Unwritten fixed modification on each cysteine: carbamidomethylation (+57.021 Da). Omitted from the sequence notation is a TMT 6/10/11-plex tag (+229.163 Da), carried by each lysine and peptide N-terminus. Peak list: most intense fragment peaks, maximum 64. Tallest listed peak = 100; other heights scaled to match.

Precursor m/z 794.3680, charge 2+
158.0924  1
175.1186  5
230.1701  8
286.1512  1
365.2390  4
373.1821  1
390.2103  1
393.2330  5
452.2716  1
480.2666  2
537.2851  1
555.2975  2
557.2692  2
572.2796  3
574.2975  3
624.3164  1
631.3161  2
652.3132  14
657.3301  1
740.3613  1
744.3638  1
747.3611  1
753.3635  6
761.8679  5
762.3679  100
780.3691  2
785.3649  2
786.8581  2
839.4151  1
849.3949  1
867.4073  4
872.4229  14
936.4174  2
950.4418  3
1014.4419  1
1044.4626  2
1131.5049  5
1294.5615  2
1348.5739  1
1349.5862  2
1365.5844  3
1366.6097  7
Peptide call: YSGN[Deamidated]GASM[Oxidation]PSSQR
Est. probability: 99%
Other contenders: none found
Elemental formula: C61[13C]4H103N18[15N]O25S | Mass error: +1.1 ppm | Matched intensity: 84% | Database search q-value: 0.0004 | Protein: Abraxas 2, BRISC complex subunit (ABRAXAS2, A0A8V0XE37) | Location: 399-411 | Protein's organism: Gallus gallus | Measured neutral mass: 1586.721 Da
Fragment ions: 762.3679 (b6-H2O) | 652.3132 (b4) | 872.4229 (y9-CH4SO) | 230.1701 (cleaved tag) | 393.2330 (b1) | 1131.5049 (y12-CH4SO) | 175.1186 (y1) | 365.2390 (a1) | 867.4073 (b7) | 950.4418 (b8-CH4SO) | 574.2975 (y5) | 557.2692 (y5-NH3) | 780.3691 (b6) | 936.4174 (y9) | 785.3649 (parent-H2O²⁺) | 1044.4626 (y11-CH4SO) | 480.2666 (b2) | 657.3301 (y6-CH4SO) | 849.3949 (b7-H2O) | 390.2103 (y3) | 1014.4419 (b8) | 744.3638 (y7-CH4SO) | 373.1821 (y3-NH3) | 452.2716 (a2) | 624.3164 (a4) | 286.1512 (y2-NH3) | 537.2851 (b3) | 158.0924 (y1-NH3)

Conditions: The biological source of the sample is Gallus gallus. The sample: strain: specific-pathogen-free chicken; material: bursa of Fabricius; fraction: 5. Digestion protease: trypsin. How were the spectra acquired? On Q Exactive Plus, using HCD.